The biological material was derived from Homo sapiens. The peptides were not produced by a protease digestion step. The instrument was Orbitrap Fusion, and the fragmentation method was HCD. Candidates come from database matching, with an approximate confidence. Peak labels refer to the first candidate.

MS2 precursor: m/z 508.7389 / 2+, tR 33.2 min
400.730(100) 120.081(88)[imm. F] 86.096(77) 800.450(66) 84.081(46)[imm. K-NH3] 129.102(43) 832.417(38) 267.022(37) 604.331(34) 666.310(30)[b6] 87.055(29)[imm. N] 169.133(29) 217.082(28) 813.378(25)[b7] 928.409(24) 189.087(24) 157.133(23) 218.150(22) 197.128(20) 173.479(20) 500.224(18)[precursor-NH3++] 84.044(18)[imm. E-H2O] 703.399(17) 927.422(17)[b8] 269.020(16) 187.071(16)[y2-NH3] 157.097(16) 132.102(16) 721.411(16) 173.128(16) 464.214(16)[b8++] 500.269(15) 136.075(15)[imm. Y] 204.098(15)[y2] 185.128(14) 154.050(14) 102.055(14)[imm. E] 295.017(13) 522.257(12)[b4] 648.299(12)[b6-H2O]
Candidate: KTYEGSFNA
How sure: 99%
Formula: C45H65N11O16; Precursor mass error: +2.1 ppm; Cleavages seen: 4 of 8; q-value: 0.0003; From protein: HEAT repeat-containing protein 5B (HEATR5B, Q9P2D3); Protein's organism: Homo sapiens; Residues whose order the peaks leave open: K1-E4, G5-S6